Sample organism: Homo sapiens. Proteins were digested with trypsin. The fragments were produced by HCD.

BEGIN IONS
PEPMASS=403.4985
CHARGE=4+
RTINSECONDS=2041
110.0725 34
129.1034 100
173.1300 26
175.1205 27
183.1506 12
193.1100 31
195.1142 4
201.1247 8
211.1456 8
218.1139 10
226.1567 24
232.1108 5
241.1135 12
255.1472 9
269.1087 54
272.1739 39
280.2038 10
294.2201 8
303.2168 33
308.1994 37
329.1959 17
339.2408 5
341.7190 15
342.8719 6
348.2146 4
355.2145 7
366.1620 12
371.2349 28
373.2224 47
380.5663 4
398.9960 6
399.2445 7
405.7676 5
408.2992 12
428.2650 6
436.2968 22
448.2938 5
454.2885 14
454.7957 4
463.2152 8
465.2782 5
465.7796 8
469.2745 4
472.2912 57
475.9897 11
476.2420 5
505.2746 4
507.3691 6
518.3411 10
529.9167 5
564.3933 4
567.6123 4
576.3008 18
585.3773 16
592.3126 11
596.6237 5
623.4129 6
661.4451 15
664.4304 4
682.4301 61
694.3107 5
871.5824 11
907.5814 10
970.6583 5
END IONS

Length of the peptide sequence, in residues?
Its length is 14 residues.

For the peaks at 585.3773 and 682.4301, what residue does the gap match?
Between the peaks lies a gap of 97.0528, matching proline (P), for which the residue mass is 97.0528.

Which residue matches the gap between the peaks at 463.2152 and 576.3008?
Spacing 113.0856 -> leucine or isoleucine (L/I), residue mass 113.0841.

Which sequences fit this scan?
HMPPLKPKPLVTPR [99%]

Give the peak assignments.
682.4301 = y6; 472.2912 = y4; 269.1087 = b2; 373.2224 = y3; 272.1739 = y2; 308.1994 = internal PPL; 110.0725 = immonium H; 175.1205 = y1; 173.1300 = internal VT-CO; 226.1567 = internal KP; 436.2968 = internal PPLK; 576.3008 = b5; 585.3773 = y5; 341.7190 = y6++; 661.4451 = internal PPLKPK; 454.2885 = y8++; 241.1135 = a2; 366.1620 = b3; 183.1506 = internal PL-CO; 518.3411 = y9++; 907.5814 = y8; 255.1472 = y2-NH3; 463.2152 = b4; 201.1247 = internal VT; 211.1456 = internal PL; 355.2145 = y3-H2O; 399.2445 = prec-NH3++++; 398.9960 = prec-H2O++++; 342.8719 = b9+++; 623.4129 = y11++; 405.7676 = y7++; 465.2782 = b8++; 339.2408 = internal PLK; 448.2938 = y12+++; 232.1108 = b4++; 564.3933 = internal PLKPK; 195.1142 = internal PP; 380.5663 = b10+++

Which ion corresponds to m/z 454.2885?
m/z 454.2885 is due to y8++, that is, the last 8 residues (PKPLVTPR), charge 2+.